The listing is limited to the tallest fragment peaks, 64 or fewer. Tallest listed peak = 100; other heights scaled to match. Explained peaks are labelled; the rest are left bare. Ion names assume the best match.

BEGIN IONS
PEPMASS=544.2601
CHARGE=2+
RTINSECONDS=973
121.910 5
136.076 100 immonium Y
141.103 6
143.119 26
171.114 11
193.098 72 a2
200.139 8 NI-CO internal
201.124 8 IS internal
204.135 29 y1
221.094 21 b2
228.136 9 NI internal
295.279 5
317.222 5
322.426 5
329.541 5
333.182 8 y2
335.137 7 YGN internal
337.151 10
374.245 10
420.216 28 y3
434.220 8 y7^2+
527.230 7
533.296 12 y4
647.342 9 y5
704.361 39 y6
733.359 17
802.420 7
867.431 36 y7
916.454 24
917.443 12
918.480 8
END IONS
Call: GYYGNISEK[Carbamidomethyl]
Confidence: moderate
Other contenders: GYYGNISE[Carbamidomethyl]K - very low
Too few site-determining ions to place the modification firmly.
Precursor neutral mass: 1086.506 Da

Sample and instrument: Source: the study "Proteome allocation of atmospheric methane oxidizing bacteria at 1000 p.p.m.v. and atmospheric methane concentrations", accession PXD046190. Species listed for the study: Methylocystis rosea SV97 and Methylocapsa palsarum. Experimental condition: strain: MG08; material: cells from filter culture. Proteins were subjected to digestion with trypsin. The instrument was Orbitrap Exploris 480, and the fragmentation method was HCD.